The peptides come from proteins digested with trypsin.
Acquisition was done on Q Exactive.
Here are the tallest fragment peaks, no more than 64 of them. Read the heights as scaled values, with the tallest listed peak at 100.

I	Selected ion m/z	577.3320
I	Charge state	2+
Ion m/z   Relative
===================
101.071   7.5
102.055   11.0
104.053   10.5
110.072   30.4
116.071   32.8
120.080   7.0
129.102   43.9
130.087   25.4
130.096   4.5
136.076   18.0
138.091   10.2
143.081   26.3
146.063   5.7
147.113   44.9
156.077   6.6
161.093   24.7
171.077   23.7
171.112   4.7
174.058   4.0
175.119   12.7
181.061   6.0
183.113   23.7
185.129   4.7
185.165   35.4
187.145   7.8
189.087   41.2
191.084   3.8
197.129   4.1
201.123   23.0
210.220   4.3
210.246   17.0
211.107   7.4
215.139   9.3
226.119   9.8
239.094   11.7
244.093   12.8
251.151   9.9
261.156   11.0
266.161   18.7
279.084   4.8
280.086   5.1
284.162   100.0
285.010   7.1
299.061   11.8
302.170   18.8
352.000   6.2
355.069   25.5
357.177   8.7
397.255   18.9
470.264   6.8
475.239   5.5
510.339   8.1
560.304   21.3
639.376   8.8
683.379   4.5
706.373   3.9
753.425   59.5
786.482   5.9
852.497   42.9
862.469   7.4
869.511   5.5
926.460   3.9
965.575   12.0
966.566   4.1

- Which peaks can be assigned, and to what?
  m/z 147.113: y1
m/z 397.255: y3
m/z 510.339: y4
m/z 639.376: y5
m/z 753.425: y6
m/z 852.497: y7
m/z 965.575: y8
m/z 189.087: b2
m/z 302.170: b3
m/z 129.102: y1-18
m/z 130.087: y1-17
m/z 266.161: y2-18
m/z 171.077: b2-18
m/z 284.162: b3-18
m/z 161.093: a2
m/z 187.145: internal TL-28
m/z 197.129: internal TL-18
m/z 215.139: internal TL
m/z 244.093: internal NE
m/z 251.151: internal LH
m/z 357.177: internal NEI
m/z 470.264: internal NEIL
m/z 102.055: immonium E
m/z 110.072: immonium H

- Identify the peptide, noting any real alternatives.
  STLVNEILHK, very high

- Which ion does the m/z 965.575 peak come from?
  m/z 965.575: y8, the last 8 residues (LVNEILHK), charge 1+.

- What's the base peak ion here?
  m/z 284.162 is due to b3-18, that is, the first 3 residues (STL), charge 1+ after loss of water.

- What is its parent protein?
  UvrABC system protein A (uvrA, O34863), residues 646 to 655.

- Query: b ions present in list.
  b2 and b3.